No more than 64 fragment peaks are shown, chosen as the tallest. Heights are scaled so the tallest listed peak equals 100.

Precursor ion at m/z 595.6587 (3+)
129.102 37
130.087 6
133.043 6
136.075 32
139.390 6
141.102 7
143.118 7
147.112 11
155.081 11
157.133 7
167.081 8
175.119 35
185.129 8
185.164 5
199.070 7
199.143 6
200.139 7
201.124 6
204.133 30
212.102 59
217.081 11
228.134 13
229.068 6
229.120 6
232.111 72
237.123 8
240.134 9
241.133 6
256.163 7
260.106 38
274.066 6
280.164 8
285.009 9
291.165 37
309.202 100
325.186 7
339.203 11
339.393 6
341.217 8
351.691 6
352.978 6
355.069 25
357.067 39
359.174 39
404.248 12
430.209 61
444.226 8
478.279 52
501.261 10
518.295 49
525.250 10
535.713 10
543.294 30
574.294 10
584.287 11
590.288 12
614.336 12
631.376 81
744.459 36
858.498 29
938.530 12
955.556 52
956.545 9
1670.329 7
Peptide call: C[Carbamidomethyl]VVALATDPNILNLSGK (99%)
Modifications: carbamidomethylation on C1 | Mass error: +2.3 ppm | Share of listed intensity explained: 66% | Bond coverage: 14 of 16 | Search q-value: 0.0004 | Taxon: Mus musculus | Order not shown by the fragments: C1-V2, T7-D8
Explained peaks:
129.102 37 y1-H2O
130.087 6 y1-NH3
133.043 6 a1
136.075 32 n/a
139.390 6 n/a
141.102 7 n/a
143.118 7 n/a
147.112 11 y1
155.081 11 n/a
157.133 7 int. AL-CO
167.081 8 n/a
175.119 35 n/a
185.129 8 int. AL
185.164 5 n/a
199.070 7 int. TD-H2O
199.143 6 int. VV
200.139 7 int. NI-CO
201.124 6 int. LS
204.133 30 y2
212.102 59 int. PN
217.081 11 int. TD
228.134 13 int. NI
229.068 6 n/a
229.120 6 n/a
232.111 72 a2
237.123 8 n/a
240.134 9 n/a
241.133 6 n/a
256.163 7 int. ALA
260.106 38 b2
274.066 6 n/a
280.164 8 n/a
285.009 9 n/a
291.165 37 y3
309.202 100 n/a
325.186 7 int. PNI
339.203 11 n/a
339.393 6 n/a
341.217 8 int. NIL
351.691 6 n/a
352.978 6 n/a
355.069 25 n/a
357.067 39 n/a
359.174 39 b3
404.248 12 y4
430.209 61 b4
444.226 8 n/a
478.279 52 y9++
501.261 10 y5-NH3
518.295 49 y5
525.250 10 n/a
535.713 10 n/a
543.294 30 b5
574.294 10 n/a
584.287 11 n/a
590.288 12 n/a
614.336 12 b6
631.376 81 y6
744.459 36 y7
858.498 29 y8
938.530 12 y9-NH3
955.556 52 y9
956.545 9 n/a
1670.329 7 n/a

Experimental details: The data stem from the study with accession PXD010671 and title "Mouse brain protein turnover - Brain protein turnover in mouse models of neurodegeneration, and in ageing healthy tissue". This sample is of Mus musculus origin. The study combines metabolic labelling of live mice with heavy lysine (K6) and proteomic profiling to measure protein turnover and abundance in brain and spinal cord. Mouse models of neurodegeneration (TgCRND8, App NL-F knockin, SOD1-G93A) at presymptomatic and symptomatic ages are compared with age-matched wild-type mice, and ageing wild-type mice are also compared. Sample details: medium: heavy lysine (13C6-lysine) diet. Proteolytic enzyme: trypsin. The fragmentation method was HCD, and the measurements were made on Q Exactive.